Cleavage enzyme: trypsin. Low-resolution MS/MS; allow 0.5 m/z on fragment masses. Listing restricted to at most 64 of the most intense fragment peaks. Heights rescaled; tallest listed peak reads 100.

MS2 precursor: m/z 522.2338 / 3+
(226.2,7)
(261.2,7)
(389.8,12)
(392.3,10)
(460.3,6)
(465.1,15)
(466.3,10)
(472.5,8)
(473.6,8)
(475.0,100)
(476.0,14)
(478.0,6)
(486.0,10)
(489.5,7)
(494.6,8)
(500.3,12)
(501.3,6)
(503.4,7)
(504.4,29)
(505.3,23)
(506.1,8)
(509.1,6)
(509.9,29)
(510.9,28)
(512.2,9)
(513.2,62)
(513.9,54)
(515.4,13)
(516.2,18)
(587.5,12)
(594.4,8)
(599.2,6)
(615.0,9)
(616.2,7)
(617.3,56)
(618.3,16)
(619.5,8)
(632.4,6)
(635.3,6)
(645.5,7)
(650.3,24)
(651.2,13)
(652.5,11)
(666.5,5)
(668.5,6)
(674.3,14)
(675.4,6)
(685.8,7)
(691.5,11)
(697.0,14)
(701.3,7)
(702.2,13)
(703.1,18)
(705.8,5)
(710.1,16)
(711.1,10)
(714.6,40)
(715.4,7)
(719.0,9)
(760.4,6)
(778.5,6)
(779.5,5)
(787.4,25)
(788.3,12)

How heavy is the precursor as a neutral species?
By the relation M = (m/z − 1.00728) × 3, M is 1563.680 Da.

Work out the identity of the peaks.
| m/z | ion |
|---|---|
| 392.3 | y3 |
| 650.3 | y5 |
| 778.5 | y6 |
| 389.8 | y6^2+ |
| 475.0 | y8^2+ |
| 714.6 | y12^2+ |
| 617.3 | b5 |
| 674.3 | b6 |
| 787.4 | b7 |
| 587.5 | b10^2+ |
| 710.1 | b12^2+ |
| 503.4 | y4-18 |
| 632.4 | y5-18 |
| 599.2 | b5-18 |
| 513.9 | b9-18^2+ |
| 618.3 | b5 isotope |
| 651.2 | y5 isotope |
| 675.4 | b6 isotope |
| 788.3 | b7 isotope |

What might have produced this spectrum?
  HGC[Carbamidomethyl]FDGLKEEMNK (confidence 99%)

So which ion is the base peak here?
What appears at m/z 475.0 is y8^2+, namely the last 8 residues (GLKEEMNK), charge 2+.

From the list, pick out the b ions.
b5, b6, b7, b10 and b12.